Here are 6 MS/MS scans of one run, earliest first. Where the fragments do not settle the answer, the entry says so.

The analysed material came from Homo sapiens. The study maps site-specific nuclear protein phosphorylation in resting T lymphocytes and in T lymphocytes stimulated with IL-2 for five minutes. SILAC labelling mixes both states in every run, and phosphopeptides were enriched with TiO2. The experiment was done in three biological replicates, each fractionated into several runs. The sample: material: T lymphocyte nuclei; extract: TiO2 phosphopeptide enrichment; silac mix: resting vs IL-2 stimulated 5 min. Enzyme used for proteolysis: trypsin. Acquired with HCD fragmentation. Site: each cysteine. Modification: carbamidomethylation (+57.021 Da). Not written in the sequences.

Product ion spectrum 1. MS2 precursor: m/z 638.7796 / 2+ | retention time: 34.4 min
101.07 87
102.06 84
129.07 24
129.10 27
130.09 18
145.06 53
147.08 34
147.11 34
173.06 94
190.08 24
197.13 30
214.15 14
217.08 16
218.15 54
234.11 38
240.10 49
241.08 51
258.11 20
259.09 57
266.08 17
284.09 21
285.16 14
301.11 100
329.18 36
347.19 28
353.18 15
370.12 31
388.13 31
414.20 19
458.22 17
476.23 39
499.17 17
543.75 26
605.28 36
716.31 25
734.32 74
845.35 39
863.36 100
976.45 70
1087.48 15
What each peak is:
m/z 147.11: y1 +K
m/z 218.15: y2 +A
m/z 347.19: y3 +E
m/z 476.23: y4 +E
m/z 605.28: y5 +E
m/z 734.32: y6 +E
m/z 863.36: y7 +E
m/z 976.45: y8 +L
m/z 173.06: b1 +[Carbamyl]-E
m/z 301.11: b2 +Q
m/z 414.20: b3 +L
m/z 129.10: y1-H2O
m/z 130.09: y1-NH3
m/z 329.18: y3-H2O
m/z 458.22: y4-H2O
m/z 716.31: y6-H2O
m/z 845.35: y7-H2O
m/z 1087.48: y9-NH3
m/z 543.75: y9-H2O²⁺
m/z 284.09: b2-NH3
m/z 145.06: a1
m/z 241.08: int EE-H2O
m/z 259.09: int EE
m/z 370.12: int EEE-H2O
m/z 388.13: int EEE
m/z 101.07: imm. Q
m/z 102.06: imm. E
Best match: [Carbamyl]-EQLEEEEEAK
Estimated probability: 0.99
Runners-up: nothing close
Source protein: Myosin-9 (MYH9, P35579)
Observed mass: 1275.545 Da

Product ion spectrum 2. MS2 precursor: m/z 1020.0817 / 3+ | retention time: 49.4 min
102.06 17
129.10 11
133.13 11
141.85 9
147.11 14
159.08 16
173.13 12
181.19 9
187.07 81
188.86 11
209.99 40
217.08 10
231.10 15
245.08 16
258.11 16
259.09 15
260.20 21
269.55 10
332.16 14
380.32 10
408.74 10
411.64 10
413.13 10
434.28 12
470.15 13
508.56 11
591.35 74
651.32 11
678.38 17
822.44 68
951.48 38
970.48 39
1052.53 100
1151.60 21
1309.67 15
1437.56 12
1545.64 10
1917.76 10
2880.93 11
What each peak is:
m/z 147.11: y1 +K
m/z 260.20: y2 +L
m/z 591.35: y5 +PAY
m/z 678.38: y6 +S
m/z 822.44: y8 +GS
m/z 951.48: y9 +E
m/z 1052.53: y10 +T
m/z 1151.60: y11 +V
m/z 1309.67: y13 +GT
m/z 187.07: b2 +GE
m/z 258.11: b3 +A
m/z 129.10: y1-H2O
m/z 470.15: b5-H2O
m/z 159.08: a2
m/z 217.08: int DE-CO
m/z 231.10: int TE
m/z 245.08: int DE
m/z 332.16: int PAY
m/z 102.06: imm. E
Best match: GEADDEDDDEDGQDNQGTVTEGSSPAYLK via the M+1 peak
Estimated probability: 0.85
Runners-up: nothing close
Source protein: Protein polybromo-1 (PBRM1, Q86U86)
Observed mass: 3057.223 Da (M+1 peak)

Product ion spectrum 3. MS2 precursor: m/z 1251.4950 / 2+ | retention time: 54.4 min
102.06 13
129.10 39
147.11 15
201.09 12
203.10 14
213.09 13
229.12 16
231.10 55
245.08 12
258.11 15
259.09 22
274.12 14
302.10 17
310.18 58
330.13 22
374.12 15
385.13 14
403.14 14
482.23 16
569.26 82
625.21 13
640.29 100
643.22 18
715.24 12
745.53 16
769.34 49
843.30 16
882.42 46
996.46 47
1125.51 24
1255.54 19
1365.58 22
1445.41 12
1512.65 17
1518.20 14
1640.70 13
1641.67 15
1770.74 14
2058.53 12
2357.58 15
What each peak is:
m/z 147.11: y1 +K
m/z 310.18: y2 +Y
m/z 482.23: y4 +GD
m/z 569.26: y5 +S
m/z 640.29: y6 +A
m/z 769.34: y7 +E
m/z 882.42: y8 +L
m/z 996.46: y9 +N
m/z 1125.51: y10 +E
m/z 1512.65: y13 +EQ[Deamidated]E
m/z 1641.67: y14 +E
m/z 231.10: b2 +TE
m/z 403.14: b4 +GD
m/z 129.10: y1-H2O
m/z 1365.58: y12-H2O
m/z 213.09: b2-H2O
m/z 385.13: b4-H2O
m/z 643.22: b6-H2O
m/z 843.30: b8-H2O
m/z 203.10: a2
m/z 201.09: int EA
m/z 245.08: int DE
m/z 259.09: int EE
m/z 302.10: int EGD
m/z 330.13: int EEA
m/z 374.12: int DEE
m/z 102.06: imm. E
Best match: TEGDEEAEEEQ[Deamidated]EENLEASGDYK
Estimated probability: 0.95
Runners-up: nothing close
Source protein: X-ray repair cross-complementing protein 6 (XRCC6, P12956)
Observed mass: 2500.975 Da

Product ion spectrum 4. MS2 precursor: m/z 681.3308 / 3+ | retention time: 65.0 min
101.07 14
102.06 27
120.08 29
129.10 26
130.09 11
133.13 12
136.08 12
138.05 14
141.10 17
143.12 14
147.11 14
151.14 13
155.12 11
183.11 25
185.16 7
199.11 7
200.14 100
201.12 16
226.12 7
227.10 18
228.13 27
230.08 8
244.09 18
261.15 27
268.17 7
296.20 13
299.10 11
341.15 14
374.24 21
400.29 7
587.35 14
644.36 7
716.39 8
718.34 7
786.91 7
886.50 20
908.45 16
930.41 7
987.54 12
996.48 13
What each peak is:
m/z 147.11: y1 +K
m/z 261.15: y2 +N
m/z 374.24: y3 +I
m/z 587.35: y5 +NV
m/z 716.39: y6 +E
m/z 886.50: y8 +GL
m/z 987.54: y9 +T
m/z 228.13: b2 +NL
m/z 129.10: y1-H2O
m/z 130.09: y1-NH3
m/z 200.14: a2
m/z 341.15: int PEN
m/z 102.06: imm. E
Best match: NLPENENNETGLENVINK via the M+1 peak
Estimated probability: 0.45
Runners-up: NLPEN[Deamidated]ENNETGLENVINK [0.15]; NLPENEN[Deamidated]NETGLENVINK [0.15]; NLPENENN[Deamidated]ETGLENVINK [0.10]
Source protein: E3 ubiquitin-protein ligase UBR1 (UBR1, Q8IWV7)
Observed mass: 2040.971 Da (M+1 peak)

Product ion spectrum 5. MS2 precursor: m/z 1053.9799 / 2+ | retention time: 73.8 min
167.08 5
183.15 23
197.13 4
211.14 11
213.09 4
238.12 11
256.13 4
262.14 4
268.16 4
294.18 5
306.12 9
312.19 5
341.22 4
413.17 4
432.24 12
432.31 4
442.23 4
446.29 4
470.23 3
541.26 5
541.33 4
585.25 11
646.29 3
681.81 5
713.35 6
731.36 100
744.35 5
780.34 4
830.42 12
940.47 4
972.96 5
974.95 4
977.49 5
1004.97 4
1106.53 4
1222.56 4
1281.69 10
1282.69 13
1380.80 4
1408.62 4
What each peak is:
m/z 262.14: y2 +DK
m/z 432.24: y4 +GL
m/z 731.36: y7 +PSD
m/z 830.42: y8 +V
m/z 977.49: y9 +F
m/z 1106.53: y10 +E
m/z 256.13: b3 +ASP
m/z 713.35: y7-H2O
m/z 238.12: b3-H2O
m/z 183.15: int PI-CO
m/z 197.13: int VP
m/z 211.14: int PI
m/z 294.18: int PIT-H2O
m/z 312.19: int PIT
m/z 470.23: int PSDGL
m/z 541.26: int PITND
m/z 585.25: int PSDGLD
Best match: ASPITNDGEDEFVPSDGLDK via the M+1 peak
Estimated probability: 0.90
Runners-up: nothing close
Source protein: DNA topoisomerase 2-beta (TOP2B, Q02880)
Observed mass: 2105.945 Da (M+1 peak)

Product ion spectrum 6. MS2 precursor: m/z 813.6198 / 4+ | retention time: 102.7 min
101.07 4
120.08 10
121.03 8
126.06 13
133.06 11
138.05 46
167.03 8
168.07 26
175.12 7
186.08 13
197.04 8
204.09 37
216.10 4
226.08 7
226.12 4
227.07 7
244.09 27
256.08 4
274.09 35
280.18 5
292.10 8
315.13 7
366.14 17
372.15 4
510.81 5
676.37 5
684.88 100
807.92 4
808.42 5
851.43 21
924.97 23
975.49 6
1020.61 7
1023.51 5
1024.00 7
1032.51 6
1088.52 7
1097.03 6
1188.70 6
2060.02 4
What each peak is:
m/z 175.12: y1 +R
m/z 684.88: y11²⁺
m/z 807.92: y13²⁺ +MD
m/z 851.43: y14²⁺ +S
m/z 924.97: y15²⁺ +F
m/z 975.49: y16²⁺ +T
m/z 1032.51: y17²⁺ +N
m/z 1097.03: y18²⁺ +E
m/z 244.09: b2 +DQ
m/z 315.13: b3 +A
m/z 676.37: y11-NH3²⁺
m/z 1023.51: y17-H2O²⁺
m/z 1024.00: y17-NH3²⁺
m/z 1088.52: y18-NH3²⁺
m/z 226.08: b2-H2O
m/z 227.07: b2-NH3
m/z 216.10: a2
m/z 226.12: int PQ
m/z 372.15: int QEN
m/z 101.07: imm. Q
m/z 120.08: imm. F
m/z 808.42: y13²⁺ isotope
Best match: DQAENEDGAQENTFSMDPQLERQVETIR via the M+1 peak
Estimated probability: 0.90
Runners-up: nothing close
Source protein: Dynamin-2 (DNM2, P50570)
Observed mass: 3250.450 Da (M+1 peak)